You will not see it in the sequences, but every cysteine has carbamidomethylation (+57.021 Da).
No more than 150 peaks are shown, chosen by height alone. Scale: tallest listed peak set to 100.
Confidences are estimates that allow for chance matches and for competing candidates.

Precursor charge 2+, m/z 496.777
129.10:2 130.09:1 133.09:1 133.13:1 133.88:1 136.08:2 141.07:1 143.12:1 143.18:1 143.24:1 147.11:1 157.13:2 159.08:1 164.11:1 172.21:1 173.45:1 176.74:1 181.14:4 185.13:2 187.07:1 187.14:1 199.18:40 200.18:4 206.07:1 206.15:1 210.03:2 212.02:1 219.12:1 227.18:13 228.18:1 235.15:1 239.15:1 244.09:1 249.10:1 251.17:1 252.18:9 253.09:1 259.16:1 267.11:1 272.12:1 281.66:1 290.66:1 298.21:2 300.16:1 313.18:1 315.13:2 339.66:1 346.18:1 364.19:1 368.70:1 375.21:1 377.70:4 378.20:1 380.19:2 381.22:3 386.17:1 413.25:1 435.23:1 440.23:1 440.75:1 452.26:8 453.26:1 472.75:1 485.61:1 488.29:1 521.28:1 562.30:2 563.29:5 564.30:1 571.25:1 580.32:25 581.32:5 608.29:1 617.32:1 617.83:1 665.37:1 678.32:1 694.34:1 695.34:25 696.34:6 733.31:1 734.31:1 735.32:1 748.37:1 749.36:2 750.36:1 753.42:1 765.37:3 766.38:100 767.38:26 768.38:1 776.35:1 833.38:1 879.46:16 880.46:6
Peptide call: LLADQAEAR[+6.0201]
Reliability: 99%
Modifications: a heavy SILAC label on R9 | Molecular formula: C35[13C]6H71N13O15 | Theoretical neutral mass: 991.5394 Da | Bonds covered: 8 of 8 | Protein's organism: Homo sapiens | Order not fixed by the main ion series: none
Marked peaks: 181.14 [y1], 252.18 [y2], 381.22 [y3], 452.26 [y4], 580.32 [y5], 290.66 [y5++], 695.34 [y6], 766.38 [y7], 879.46 [y8], 440.23 [y8++], 227.18 [b2], 298.21 [b3], 164.11 [y1-NH3], 235.15 [y2-NH3], 364.19 [y3-NH3], 435.23 [y4-NH3], 562.30 [y5-H2O], 563.29 [y5-NH3], 281.66 [y5-H2O++], 678.32 [y6-NH3], 339.66 [y6-NH3++], 748.37 [y7-H2O], 199.18 [a2], 157.13 [int(LA-CO)], 159.08 [int(AD-CO)], 185.13 [int(LA)], 187.07 [int(AD)], 244.09 [int(DQ)], 272.12 [int(AEA)], 300.16 [int(LAD)], 315.13 [int(ADQ)], 386.17 [int(ADQA)], 200.18 [a2 13C], 228.18 [b2 13C], 453.26 [y4 13C], 564.30 [y5-NH3 13C], 581.32 [y5 13C], 696.34 [y6 13C], 767.38 [y7 13C], 768.38 [y7 13C2], 880.46 [y8 13C]

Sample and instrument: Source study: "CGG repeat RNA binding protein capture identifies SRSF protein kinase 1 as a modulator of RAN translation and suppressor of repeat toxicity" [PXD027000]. Sampled organism(s): Homo sapiens. Protease used: trypsin. Spectra from Orbitrap Fusion, fragmentation method HCD.